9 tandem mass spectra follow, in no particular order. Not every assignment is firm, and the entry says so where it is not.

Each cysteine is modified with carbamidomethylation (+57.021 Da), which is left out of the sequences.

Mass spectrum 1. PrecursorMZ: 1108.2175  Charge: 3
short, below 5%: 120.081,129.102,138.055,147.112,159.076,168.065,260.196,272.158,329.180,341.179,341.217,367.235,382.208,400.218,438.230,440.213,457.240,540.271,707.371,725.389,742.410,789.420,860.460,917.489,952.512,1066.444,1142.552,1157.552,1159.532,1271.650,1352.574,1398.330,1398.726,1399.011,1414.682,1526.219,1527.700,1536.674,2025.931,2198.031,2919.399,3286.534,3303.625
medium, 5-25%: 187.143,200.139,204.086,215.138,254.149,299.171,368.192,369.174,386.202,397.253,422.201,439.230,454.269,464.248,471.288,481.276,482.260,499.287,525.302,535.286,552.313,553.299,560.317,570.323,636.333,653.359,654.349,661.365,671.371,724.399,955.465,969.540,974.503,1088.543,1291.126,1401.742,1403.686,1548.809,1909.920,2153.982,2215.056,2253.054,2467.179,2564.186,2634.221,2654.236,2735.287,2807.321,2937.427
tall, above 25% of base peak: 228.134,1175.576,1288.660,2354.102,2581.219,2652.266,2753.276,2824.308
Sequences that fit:
1) GTINLATANITVEDSCNFIISNGGAQTYHLK (high)
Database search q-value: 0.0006 | Residues the ladder does not order: G1-T2, E13-D14, S15-N17
Annotation:
m/z 147.112: y1
m/z 260.196: y2
m/z 397.253: y3
m/z 560.317: y4
m/z 661.365: y5
m/z 789.420: y6
m/z 860.460: y7
m/z 917.489: y8
m/z 974.503: y9
m/z 1088.543: y10
m/z 1175.576: y11
m/z 1288.660: y12
m/z 1401.742: y13
m/z 1548.809: y14
m/z 1909.920: y17
m/z 955.465: y17 2+
m/z 2153.982: y19
m/z 2253.054: y20
m/z 2354.102: y21
m/z 2467.179: y22
m/z 2581.219: y23
m/z 1291.126: y23 2+
m/z 2652.266: y24
m/z 2937.427: y27
m/z 159.076: b2
m/z 272.158: b3
m/z 386.202: b4
m/z 499.287: b5
m/z 570.323: b6
m/z 671.371: b7
m/z 742.410: b8
m/z 969.540: b10
m/z 129.102: y1-H2O
m/z 2564.186: y23-NH3
m/z 2735.287: y25-H2O
m/z 2807.321: y26-NH3
m/z 2919.399: y27-H2O
m/z 254.149: b3-H2O
m/z 368.192: b4-H2O
m/z 369.174: b4-NH3
m/z 481.276: b5-H2O
m/z 482.260: b5-NH3
m/z 552.313: b6-H2O
m/z 553.299: b6-NH3
m/z 653.359: b7-H2O
m/z 654.349: b7-NH3
m/z 724.399: b8-H2O
m/z 952.512: b10-NH3
m/z 471.288: a5
m/z 187.143: internal-TI-CO
m/z 200.139: internal-IN-CO
m/z 215.138: internal-TI
m/z 228.134: internal-IN
m/z 299.171: internal-NLA
m/z 329.180: internal-TIN
m/z 341.217: internal-INL
m/z 400.218: internal-NLAT
m/z 120.081: immonium F

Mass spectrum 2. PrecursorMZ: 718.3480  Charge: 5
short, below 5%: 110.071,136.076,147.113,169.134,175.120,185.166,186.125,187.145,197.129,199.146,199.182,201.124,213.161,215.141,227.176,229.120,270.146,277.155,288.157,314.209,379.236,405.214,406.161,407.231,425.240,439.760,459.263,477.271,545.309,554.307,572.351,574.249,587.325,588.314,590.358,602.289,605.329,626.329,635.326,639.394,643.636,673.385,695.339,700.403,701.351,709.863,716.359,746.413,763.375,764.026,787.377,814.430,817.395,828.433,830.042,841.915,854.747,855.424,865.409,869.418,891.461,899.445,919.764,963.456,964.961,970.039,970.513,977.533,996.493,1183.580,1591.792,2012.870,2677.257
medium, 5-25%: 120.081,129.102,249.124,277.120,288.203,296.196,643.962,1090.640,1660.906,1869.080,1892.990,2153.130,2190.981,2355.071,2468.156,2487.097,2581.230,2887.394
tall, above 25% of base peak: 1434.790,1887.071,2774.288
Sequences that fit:
1) FEEPVVLPDLDDQTDHRQWTQQHLDAADLR (fairly high)
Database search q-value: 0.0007 | Residues the ladder does not order: F1-E2, P4-V5, L10-D25, A26-D28
Annotation:
m/z 175.120: y1
m/z 288.203: y2
m/z 545.309: y5
m/z 854.747: y21 3+
m/z 2677.257: y22
m/z 2774.288: y23
m/z 2887.394: y24
m/z 1591.792: y27 2+
m/z 277.120: b2
m/z 406.161: b3
m/z 602.289: b5
m/z 701.351: b6
m/z 814.430: b7
m/z 229.120: y4-NH3 2+
m/z 249.124: a2
m/z 296.196: internal-PVV
m/z 425.240: internal-EPVV
m/z 110.071: immonium H
m/z 120.081: immonium F

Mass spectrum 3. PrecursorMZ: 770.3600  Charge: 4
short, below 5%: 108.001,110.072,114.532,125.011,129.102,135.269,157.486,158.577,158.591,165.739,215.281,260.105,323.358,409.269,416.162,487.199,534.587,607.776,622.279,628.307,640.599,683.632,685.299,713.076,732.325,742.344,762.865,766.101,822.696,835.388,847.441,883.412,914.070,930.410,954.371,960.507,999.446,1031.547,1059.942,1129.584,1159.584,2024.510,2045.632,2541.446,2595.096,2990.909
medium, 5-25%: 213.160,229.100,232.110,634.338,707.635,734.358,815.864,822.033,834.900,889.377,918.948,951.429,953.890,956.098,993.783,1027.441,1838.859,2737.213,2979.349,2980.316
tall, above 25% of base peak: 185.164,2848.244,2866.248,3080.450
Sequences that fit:
1) VIDRDGFEVM(+15.99)ECIKGDQYIVDM(+15.99)ANTK (low)
Annotation:
m/z 2595.096: y22
m/z 2866.248: y24
m/z 956.098: y24 3+
m/z 2979.349: y25
m/z 993.783: y25 3+
m/z 213.160: b2
m/z 883.412: b15 2+
m/z 129.102: y1-H2O
m/z 2848.244: y24-H2O
m/z 185.164: a2
m/z 766.101: precursor-NH3 4+

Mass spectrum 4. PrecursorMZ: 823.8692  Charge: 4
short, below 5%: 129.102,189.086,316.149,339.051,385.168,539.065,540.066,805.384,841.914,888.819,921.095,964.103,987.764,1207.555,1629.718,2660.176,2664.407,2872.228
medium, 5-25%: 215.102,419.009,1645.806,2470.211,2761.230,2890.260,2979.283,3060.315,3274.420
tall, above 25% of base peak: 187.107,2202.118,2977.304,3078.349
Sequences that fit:
1) DVTSETSCPTKDSSDDRQTWESSEILYR (low)
Annotation:
m/z 841.914: y13 2+
m/z 2660.176: y22
m/z 2761.230: y23
m/z 2890.260: y24
m/z 964.103: y24 3+
m/z 2977.304: y25
m/z 3078.349: y26
m/z 215.102: b2
m/z 316.149: b3
m/z 2872.228: y24-H2O
m/z 3060.315: y26-H2O
m/z 385.168: b4-H2O
m/z 187.107: a2
m/z 189.086: internal-TS

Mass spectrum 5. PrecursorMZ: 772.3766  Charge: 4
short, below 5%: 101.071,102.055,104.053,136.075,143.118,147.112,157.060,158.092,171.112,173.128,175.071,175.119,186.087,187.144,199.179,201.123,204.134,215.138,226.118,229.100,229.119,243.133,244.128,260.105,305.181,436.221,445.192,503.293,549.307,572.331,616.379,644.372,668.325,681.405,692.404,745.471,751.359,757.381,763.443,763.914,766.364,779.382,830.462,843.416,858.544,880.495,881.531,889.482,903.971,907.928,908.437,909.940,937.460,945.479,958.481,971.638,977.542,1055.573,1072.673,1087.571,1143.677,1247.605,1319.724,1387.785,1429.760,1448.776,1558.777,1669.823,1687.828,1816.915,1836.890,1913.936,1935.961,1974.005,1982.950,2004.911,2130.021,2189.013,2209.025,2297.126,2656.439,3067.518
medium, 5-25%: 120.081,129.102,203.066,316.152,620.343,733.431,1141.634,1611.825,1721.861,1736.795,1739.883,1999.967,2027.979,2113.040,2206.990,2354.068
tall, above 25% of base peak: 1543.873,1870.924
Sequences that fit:
1) GSVLPNSDKKADCTITMADSDFLALMTGK (fairly high)
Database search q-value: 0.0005 | Residues the ladder does not order: G1-V3, L4-K9, K10-T16, A18-D19, S20-D21
Annotation:
m/z 147.112: y1
m/z 204.134: y2
m/z 305.181: y3
m/z 436.221: y4
m/z 549.307: y5
m/z 620.343: y6
m/z 733.431: y7
m/z 880.495: y8
m/z 2189.013: y20
m/z 244.128: b3
m/z 1687.828: b16
m/z 909.940: b17 2+
m/z 2004.911: b19
m/z 2206.990: b21
m/z 2354.068: b22
m/z 129.102: y1-H2O
m/z 226.118: b3-H2O
m/z 1669.823: b16-H2O
m/z 104.053: immonium M
m/z 120.081: immonium F

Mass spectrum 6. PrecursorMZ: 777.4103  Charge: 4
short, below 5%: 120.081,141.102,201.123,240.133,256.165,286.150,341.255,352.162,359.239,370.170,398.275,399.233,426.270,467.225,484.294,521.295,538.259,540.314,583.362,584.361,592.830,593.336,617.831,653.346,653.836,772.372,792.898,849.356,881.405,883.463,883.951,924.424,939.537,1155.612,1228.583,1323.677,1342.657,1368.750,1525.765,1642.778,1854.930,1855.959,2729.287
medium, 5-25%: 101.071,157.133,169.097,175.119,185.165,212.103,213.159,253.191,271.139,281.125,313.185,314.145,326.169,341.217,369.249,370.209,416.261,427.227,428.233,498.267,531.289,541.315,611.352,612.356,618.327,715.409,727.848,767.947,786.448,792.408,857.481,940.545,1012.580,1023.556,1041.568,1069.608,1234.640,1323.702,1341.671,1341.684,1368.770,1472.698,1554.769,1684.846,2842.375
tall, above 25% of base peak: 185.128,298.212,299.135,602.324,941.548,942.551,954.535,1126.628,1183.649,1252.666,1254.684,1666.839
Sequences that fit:
1) LVQSTDGYAGHVIIETVAPNSPAAIADLQR (high)
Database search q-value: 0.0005 | Residues the ladder does not order: L1-V2, S4-V12, I14-E15, L28-Q29
Annotation:
m/z 175.119: y1
m/z 416.261: y3
m/z 531.289: y4
m/z 602.324: y5
m/z 715.409: y6
m/z 786.448: y7
m/z 857.481: y8
m/z 954.535: y9
m/z 1041.568: y10
m/z 521.295: y10 2+
m/z 1155.612: y11
m/z 1252.666: y12
m/z 1323.702: y13
m/z 883.463: y17 2+
m/z 213.159: b2
m/z 341.217: b3
m/z 1228.583: b12
m/z 1341.684: b13
m/z 792.408: b15 2+
m/z 1684.846: b16
m/z 286.150: y2-NH3
m/z 399.233: y3-NH3
m/z 1023.556: y10-H2O
m/z 1234.640: y12-H2O
m/z 617.831: y12-H2O 2+
m/z 618.327: y12-NH3 2+
m/z 653.346: y13-H2O 2+
m/z 653.836: y13-NH3 2+
m/z 1323.677: b13-H2O
m/z 1666.839: b16-H2O
m/z 883.951: b17-NH3 2+
m/z 185.165: a2
m/z 240.133: internal-PAA
m/z 256.165: internal-AAI
m/z 281.125: internal-PNS-H2O
m/z 299.135: internal-PNS
m/z 370.170: internal-APNS
m/z 467.225: internal-PNSPA
m/z 538.259: internal-PNSPAA
m/z 101.071: immonium Q

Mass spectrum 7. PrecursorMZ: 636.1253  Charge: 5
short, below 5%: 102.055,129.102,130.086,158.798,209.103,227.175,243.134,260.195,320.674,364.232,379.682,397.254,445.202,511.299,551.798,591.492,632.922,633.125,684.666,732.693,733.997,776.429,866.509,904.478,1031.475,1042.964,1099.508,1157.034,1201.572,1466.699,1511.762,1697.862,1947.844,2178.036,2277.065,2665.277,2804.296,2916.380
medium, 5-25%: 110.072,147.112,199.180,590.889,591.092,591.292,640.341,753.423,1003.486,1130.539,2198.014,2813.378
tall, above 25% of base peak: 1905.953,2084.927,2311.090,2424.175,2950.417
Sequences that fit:
1) LIHEDGIIRPYDRQESEGSDLLENHIK (fairly high)
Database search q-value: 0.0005 | Residues the ladder does not order: E4-S19
Annotation:
m/z 147.112: y1
m/z 260.195: y2
m/z 397.254: y3
m/z 511.299: y4
m/z 640.341: y5
m/z 320.674: y5 2+
m/z 753.423: y6
m/z 866.509: y7
m/z 2813.378: y24
m/z 2950.417: y25
m/z 590.889: y25 5+
m/z 227.175: b2
m/z 364.232: b3
m/z 732.693: b19 3+
m/z 2311.090: b20
m/z 2424.175: b21
m/z 129.102: y1-H2O
m/z 130.086: y1-NH3
m/z 1466.699: y25-H2O 2+
m/z 1905.953: b16-NH3
m/z 2178.036: b19-H2O
m/z 199.180: a2
m/z 243.134: internal-LE
m/z 102.055: immonium E
m/z 110.072: immonium H
m/z 591.092: y25 5+ isotope
m/z 591.292: y25 5+ 2nd isotope
m/z 591.492: y25 5+ 3rd isotope

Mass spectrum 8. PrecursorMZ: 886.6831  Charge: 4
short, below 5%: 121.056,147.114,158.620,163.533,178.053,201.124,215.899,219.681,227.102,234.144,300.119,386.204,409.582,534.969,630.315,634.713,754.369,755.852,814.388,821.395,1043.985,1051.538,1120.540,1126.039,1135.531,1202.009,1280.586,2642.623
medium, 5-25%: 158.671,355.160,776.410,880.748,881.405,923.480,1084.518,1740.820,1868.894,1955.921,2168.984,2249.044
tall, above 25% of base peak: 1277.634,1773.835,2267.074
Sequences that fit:
1) ISSQTHESDKTEVQGIQSPDVPEQFSDINLSK (fairly high)
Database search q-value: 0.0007 | Residues the ladder does not order: I1-S2, S3-G15, P19-D20, P22-E23, S26-L30
Annotation:
m/z 147.114: y1
m/z 234.144: y2
m/z 776.410: y7
m/z 923.480: y8
m/z 1051.538: y9
m/z 1277.634: y11
m/z 201.124: b2
m/z 814.388: b15 2+
m/z 1740.820: b16
m/z 1868.894: b17
m/z 1955.921: b18
m/z 1084.518: b20 2+
m/z 2267.074: b21
m/z 630.315: y11-H2O 2+
m/z 2249.044: b21-H2O
m/z 227.102: internal-PE
m/z 300.119: internal-SPD
m/z 355.160: internal-PEQ
m/z 386.204: internal-GIQS

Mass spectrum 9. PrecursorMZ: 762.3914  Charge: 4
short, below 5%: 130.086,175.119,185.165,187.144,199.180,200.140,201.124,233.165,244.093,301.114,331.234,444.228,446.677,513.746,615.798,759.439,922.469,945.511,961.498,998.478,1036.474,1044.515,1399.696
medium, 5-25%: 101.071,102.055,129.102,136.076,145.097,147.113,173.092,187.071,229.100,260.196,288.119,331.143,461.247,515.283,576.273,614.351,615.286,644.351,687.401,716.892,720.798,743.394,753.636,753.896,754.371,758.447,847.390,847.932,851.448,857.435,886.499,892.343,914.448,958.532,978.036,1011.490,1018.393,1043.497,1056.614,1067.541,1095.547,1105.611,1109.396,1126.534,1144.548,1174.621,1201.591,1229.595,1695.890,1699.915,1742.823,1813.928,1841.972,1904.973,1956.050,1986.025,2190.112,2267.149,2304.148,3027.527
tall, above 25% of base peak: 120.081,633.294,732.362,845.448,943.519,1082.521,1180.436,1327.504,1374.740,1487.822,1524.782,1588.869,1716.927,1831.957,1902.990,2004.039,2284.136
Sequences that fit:
1) TAKDVVENGETADQTLSLMEQLRGEALK (high)
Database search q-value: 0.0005 | Residues the ladder does not order: T1-A2, K3-V5, M19-E25
Annotation:
m/z 147.113: y1
m/z 260.196: y2
m/z 331.234: y3
m/z 1174.621: y10
m/z 644.351: y11 2+
m/z 1374.740: y12
m/z 1487.822: y13
m/z 1588.869: y14
m/z 1716.927: y15
m/z 1831.957: y16
m/z 1902.990: y17
m/z 2004.039: y18
m/z 2190.112: y20
m/z 1095.547: y20 2+
m/z 2304.148: y21
m/z 173.092: b2
m/z 515.283: b5
m/z 614.351: b6
m/z 743.394: b7
m/z 857.435: b8
m/z 914.448: b9
m/z 1043.497: b10
m/z 1144.548: b11
m/z 129.102: y1-H2O
m/z 130.086: y1-NH3
m/z 1699.915: y15-NH3
m/z 1986.025: y18-H2O
m/z 1126.534: b11-H2O
m/z 145.097: a2
m/z 187.071: internal-GE
m/z 200.140: internal-AK
m/z 201.124: internal-LS
m/z 244.093: internal-EN
m/z 288.119: internal-GET
m/z 301.114: internal-ENG
m/z 101.071: immonium Q
m/z 102.055: immonium E

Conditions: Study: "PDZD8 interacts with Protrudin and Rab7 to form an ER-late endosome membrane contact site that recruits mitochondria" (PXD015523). Sample species: Homo sapiens. Cleavage enzyme: trypsin. Instrument for these spectra: Q Exactive Plus. Note that fragments of known charge are reported as if singly charged.